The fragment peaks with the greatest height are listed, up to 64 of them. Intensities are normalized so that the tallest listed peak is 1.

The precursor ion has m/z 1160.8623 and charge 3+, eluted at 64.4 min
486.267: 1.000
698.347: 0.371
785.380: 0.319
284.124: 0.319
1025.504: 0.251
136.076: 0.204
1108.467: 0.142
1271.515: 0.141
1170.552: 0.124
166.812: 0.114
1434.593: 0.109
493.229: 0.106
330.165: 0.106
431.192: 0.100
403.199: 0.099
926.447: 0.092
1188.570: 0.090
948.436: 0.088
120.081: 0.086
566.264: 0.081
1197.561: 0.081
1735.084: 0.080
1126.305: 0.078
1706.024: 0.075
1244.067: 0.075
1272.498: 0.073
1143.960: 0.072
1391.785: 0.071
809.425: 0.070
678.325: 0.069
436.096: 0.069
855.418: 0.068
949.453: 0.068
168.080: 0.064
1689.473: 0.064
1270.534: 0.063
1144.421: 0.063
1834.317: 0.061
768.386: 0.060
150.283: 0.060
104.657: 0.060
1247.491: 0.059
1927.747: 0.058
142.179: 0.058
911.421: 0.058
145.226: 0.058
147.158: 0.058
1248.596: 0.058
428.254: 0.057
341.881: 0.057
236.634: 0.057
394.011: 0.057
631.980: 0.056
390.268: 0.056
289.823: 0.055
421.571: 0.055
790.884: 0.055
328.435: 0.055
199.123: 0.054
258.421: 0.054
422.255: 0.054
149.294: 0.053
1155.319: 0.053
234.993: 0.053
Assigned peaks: imm. F 120.081, imm. Y 136.076, internal PDA 284.124, internal TLD 330.165, internal PDAF 431.192, y5 486.267, internal YTLD 493.229, internal PHESQV 678.325, y7 698.347, y8 785.380, b8 926.447, y9 948.436, b9 1025.504, y10 1108.467, b10-H2O 1170.552, b10 1188.570, y11 1271.515, y12 1434.593
Best match: SFIPHESQVYTLDVPDAFYYC[Carbamidomethyl]YSPDPGNAK, probability 90%
Error: -0.2 ppm
Backbone bonds with an ion: 10 of 29
Source protein: Syntaxin-binding protein 3 (STXBP3, O00186)
Precursor neutral mass: 3479.565 Da
Residues whose order the peaks leave open: S1-Q8, T11-F18, P24-D25, P26-K30

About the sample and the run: In terms of species, the sample is from Homo sapiens. Conditions of this sample: clinical group: histologically normal; time: adult; material: monocytes; extract: basic reversed-phase peptide fractionation; method: basic reversed-phase fractionation, LTQ Orbitrap Velos; fraction: 20. Fragmented by HCD.